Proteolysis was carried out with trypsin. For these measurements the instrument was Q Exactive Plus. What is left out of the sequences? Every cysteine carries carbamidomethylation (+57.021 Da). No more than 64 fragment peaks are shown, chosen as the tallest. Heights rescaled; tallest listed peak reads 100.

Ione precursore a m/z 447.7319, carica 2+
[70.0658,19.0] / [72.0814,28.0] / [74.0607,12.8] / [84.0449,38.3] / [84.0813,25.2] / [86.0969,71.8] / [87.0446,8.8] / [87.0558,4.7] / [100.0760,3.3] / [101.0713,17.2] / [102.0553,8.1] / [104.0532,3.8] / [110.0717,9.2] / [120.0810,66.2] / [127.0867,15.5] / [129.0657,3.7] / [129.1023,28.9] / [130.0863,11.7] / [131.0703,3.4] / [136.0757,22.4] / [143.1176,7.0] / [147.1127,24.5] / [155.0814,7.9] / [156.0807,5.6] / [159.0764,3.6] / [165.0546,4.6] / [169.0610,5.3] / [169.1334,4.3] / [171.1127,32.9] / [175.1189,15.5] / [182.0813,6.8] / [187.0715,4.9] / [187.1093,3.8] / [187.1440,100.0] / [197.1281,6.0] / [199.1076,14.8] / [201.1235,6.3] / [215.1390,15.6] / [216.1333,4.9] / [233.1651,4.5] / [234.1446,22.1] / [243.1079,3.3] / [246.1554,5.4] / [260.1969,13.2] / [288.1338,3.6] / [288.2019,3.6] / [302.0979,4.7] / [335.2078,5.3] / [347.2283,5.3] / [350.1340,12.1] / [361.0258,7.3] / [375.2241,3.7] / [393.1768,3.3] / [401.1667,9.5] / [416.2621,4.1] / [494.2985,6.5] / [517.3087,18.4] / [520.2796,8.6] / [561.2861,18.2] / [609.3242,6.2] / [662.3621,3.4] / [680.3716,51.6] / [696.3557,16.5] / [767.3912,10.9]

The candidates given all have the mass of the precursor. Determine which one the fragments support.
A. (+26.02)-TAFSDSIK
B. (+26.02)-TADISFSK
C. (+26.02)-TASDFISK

Answer: C

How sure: fairly confident, 85%
Assignments: 86.0969: immonium L/I, 120.0810: immonium F, 171.1127: a2, 129.1023: y1-H2O, 84.0813: immonium K-NH3, 147.1127: y1, 234.1446: y2, 696.3557: y6, 199.1076: b2, 74.0607: immonium T, 350.1340: SDF internal, 130.0863: y1-NH3, 767.3912: y7, 401.1667: b4, 494.2985: y4, 609.3242: y5, 347.2283: y3, 216.1333: y2-H2O, 100.0760: a1